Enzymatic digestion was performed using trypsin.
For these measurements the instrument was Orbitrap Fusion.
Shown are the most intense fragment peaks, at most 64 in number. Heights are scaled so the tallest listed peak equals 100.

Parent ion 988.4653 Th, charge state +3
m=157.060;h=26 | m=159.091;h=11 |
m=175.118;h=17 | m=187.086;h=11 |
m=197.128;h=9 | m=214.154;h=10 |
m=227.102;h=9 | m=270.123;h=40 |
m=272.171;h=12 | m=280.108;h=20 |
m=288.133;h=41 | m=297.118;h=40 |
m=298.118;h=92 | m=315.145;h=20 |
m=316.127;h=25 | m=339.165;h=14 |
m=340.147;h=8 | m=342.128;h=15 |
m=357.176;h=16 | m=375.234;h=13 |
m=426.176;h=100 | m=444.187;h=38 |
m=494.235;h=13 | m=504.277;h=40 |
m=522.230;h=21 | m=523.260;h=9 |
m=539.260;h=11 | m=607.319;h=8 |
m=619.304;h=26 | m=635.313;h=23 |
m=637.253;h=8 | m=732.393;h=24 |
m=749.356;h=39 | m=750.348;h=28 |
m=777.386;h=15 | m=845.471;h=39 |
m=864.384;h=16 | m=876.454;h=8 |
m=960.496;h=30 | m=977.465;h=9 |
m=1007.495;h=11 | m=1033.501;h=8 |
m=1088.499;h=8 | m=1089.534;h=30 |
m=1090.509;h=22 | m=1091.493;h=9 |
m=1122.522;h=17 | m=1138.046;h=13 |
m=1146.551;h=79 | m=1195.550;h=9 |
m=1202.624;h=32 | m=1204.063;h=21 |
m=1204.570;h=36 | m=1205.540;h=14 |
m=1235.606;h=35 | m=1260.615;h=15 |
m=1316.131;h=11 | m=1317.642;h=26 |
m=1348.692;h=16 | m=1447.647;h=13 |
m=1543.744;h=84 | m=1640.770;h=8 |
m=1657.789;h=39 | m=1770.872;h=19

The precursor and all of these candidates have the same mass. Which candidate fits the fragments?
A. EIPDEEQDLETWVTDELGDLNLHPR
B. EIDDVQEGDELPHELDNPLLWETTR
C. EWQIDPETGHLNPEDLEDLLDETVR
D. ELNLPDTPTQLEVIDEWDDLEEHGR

EWQIDPETGHLNPEDLEDLLDETVR (C). Matched b and y ions by option: 2 for A, 1 for B, 19 for C and 2 for D.

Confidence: 0.99
Ions assigned:
| m/z | ion |
|---|---|
| 159.091 | imm W |
| 175.118 | y1 |
| 227.102 | int PE |
| 288.133 | a2 |
| 298.118 | b2-H2O |
| 315.145 | int WQ |
| 316.127 | b2 |
| 342.128 | int DPE |
| 357.176 | int QID |
| 375.234 | y3 |
| 426.176 | b3-H2O |
| 444.187 | b3 |
| 504.277 | y4 |
| 522.230 | int PETGH |
| 539.260 | b4-H2O |
| 619.304 | y5 |
| 635.313 | int PETGHL |
| 732.393 | y6 |
| 750.348 | b13-H2O++ |
| 845.471 | y7 |
| 960.496 | y8 |
| 1033.501 | y18++ |
| 1089.534 | y9 |
| 1138.046 | y20-NH3++ |
| 1146.551 | y20++ |
| 1195.550 | y21-NH3++ |
| 1202.624 | y10 |
| 1204.063 | y21++ |
| 1204.570 | y21++ isotope |
| 1260.615 | y22++ |
| 1316.131 | y23-NH3++ |
| 1317.642 | y11 |
| 1543.744 | y13 |
| 1640.770 | y14-NH3 |
| 1657.789 | y14 |
| 1770.872 | y15 |